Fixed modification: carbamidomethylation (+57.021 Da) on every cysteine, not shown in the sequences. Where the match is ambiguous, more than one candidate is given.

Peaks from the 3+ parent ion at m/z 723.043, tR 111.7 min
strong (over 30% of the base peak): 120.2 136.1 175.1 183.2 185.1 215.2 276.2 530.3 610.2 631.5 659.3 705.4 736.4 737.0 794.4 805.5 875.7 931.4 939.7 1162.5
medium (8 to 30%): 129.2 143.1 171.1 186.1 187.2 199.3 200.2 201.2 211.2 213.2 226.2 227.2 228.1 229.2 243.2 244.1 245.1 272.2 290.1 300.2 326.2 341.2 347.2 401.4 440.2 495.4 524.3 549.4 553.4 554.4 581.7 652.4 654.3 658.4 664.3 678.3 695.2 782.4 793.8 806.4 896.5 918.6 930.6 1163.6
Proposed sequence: AAM[+15.9949]QYDPLVDEIFKELIR, very high
Modified residues: oxidation on M3
Formula: C98H155N23O30S
Share of listed intensity explained: 41%
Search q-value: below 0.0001
Source protein: Putative DNA-directed RNA polymerase beta subunit 1 (SPN3US_0023, G5DEB6)
Residues: 387-404
Protein's organism: Salmonella phage
Neutral mass: 2166.107 Da
Residues the ladder does not order: P7-L8, D10-E11
Identified fragments:
y12++: 736.4
y14++: 875.7
F immonium: 120.2
y6+: 805.5
Y immonium: 136.1
y1+: 175.1
y15++: 939.7
y13++: 794.4
y10++: 631.5
y4+: 530.3
b16-H2O++: 931.4
y9+: 1162.5
y3++: 201.2
y9++: 581.7
y5+: 658.4
y9+ isotope: 1163.6
b6-H2O+: 678.3
b3+: 290.1
b3-H2O+: 272.2
y15-H2O++: 930.6
y7+: 918.6
y6+ isotope: 806.4
y3+: 401.4
b2+: 143.1

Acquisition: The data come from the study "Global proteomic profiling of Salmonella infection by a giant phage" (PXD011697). The sample is from Salmonella phage SPN3US. Conditions of this sample: material: cells; medium: M9CA medium with glucose. The digest was prepared with trypsin. Run on Orbitrap Fusion Lumos. Fragment masses are of low resolution, good to about 0.5 m/z.